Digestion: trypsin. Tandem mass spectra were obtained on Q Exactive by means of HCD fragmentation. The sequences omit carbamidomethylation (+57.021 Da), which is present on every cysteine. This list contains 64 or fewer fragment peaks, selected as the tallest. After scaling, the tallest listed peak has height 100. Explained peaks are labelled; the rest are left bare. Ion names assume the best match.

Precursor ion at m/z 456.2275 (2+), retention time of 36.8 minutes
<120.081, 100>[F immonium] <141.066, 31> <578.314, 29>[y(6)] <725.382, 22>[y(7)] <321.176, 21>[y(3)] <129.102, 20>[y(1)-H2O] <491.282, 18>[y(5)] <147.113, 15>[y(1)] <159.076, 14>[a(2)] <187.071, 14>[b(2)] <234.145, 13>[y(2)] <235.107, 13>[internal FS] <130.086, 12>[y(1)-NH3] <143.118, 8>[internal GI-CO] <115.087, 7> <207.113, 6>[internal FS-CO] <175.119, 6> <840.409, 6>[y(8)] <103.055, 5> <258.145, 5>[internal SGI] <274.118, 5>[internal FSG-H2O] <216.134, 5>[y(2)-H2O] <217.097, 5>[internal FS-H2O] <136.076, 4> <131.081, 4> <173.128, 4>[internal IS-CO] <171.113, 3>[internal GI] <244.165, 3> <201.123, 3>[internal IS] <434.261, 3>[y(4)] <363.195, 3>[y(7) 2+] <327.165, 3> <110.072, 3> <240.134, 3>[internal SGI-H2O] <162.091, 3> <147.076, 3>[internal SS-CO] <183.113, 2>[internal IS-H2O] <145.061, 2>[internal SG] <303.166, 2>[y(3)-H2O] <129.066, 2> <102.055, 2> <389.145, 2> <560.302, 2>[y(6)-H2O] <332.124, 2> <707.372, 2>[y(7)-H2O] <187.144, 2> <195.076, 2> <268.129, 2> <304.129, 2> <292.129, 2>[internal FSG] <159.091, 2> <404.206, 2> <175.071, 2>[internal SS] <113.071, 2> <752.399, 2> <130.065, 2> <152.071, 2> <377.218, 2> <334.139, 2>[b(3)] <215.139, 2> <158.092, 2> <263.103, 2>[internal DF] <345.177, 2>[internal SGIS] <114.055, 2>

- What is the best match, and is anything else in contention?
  {"ADFSGISSK": "99%"}

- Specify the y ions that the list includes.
  y1, y2, y3, y4, y5, y6, y7 and y8.